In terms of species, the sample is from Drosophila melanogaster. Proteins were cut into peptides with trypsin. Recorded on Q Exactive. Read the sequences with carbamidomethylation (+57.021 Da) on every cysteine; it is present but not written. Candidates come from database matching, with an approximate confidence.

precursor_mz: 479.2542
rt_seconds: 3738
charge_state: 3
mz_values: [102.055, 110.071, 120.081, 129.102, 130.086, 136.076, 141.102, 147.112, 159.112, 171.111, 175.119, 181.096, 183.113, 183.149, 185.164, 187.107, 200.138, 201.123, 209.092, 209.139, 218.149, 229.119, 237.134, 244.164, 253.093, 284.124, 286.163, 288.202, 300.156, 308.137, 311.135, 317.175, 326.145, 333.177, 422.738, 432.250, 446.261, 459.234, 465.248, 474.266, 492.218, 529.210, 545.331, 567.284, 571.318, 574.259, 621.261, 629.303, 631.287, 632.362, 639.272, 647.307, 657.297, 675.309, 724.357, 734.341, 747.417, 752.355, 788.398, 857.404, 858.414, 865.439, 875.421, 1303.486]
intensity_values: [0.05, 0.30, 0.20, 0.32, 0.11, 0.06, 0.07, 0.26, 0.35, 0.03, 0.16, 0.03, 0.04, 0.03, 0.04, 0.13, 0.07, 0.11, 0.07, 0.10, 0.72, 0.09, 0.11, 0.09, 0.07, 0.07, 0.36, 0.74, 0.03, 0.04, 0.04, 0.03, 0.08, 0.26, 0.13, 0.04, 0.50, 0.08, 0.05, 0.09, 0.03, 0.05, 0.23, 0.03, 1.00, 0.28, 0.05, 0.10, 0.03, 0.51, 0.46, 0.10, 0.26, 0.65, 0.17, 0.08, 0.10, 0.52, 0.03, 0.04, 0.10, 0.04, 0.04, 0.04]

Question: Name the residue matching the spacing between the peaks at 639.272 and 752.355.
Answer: The gap equals 113.083 and corresponds to leucine or isoleucine (L/I), which has a residue mass of 113.084.

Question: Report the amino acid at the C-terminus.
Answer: Arginine, written R.

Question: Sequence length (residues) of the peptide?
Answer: A total of 13 residues.

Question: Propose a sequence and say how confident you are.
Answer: HVN(deam)GTELLPADLR
Probability: 0.95

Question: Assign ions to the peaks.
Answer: 571.318 y5+; 288.202 y2+; 752.355 b7+; 639.272 b6+; 286.163 y5++; 110.071 immonium H; 724.357 a7+; 175.119 y1+; 237.134 b2+; 209.139 a2+; 474.266 y4+; 734.341 b7-H2O+; 284.124 int PAD; 102.055 immonium E; 621.261 b6-H2O+; 311.135 b6-H2O++; 865.439 b8+; 492.218 b5-H2O+; 300.156 int ADL

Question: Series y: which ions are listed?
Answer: y1, y2, y4 and y5.

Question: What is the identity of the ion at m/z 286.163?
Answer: The peak at m/z 286.163 is y5++: the last 5 residues (PADLR), charge 2+.

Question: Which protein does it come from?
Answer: Puromycin-sensitive aminopeptidase (Psa-RC, E8NH92), residues 895 to 907; number of other genes with the same peptide: 3.